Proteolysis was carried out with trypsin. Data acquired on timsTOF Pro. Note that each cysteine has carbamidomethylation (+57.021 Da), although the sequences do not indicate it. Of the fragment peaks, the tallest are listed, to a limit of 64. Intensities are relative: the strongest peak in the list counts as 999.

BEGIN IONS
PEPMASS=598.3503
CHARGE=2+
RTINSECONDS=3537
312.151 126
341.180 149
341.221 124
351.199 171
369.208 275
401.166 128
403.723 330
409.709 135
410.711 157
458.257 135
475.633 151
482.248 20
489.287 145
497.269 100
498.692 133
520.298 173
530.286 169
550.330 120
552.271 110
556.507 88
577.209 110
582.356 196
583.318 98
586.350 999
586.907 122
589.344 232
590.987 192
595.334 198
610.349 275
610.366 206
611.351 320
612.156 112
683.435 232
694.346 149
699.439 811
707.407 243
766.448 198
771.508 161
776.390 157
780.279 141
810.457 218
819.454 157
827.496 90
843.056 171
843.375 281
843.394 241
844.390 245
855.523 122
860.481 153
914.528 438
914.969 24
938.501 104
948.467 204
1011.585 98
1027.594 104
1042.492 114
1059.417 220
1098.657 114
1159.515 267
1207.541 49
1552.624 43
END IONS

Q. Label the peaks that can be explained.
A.
586.350,y6
699.439,y7 +I
827.496,y8 +Q
914.528,y9 +S
1027.594,y10 +I
1098.657,y11 +A
369.208,b4
497.269,b5 +Q
610.349,b6 +I
707.407,b7 +P
341.221,y7-H2O^2+
810.457,y8-NH3
351.199,b4-H2O
582.356,a6
589.344,p-H2O^2+
341.180,PGVS internal

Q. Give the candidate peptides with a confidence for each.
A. PAISQIPGVSVK
Probability correct: 99%

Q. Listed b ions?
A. b4, b5, b6 and b7.

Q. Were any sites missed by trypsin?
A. No, none.

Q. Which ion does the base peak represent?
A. m/z 586.350 is y6: the last 6 residues (PGVSVK), charge 1+.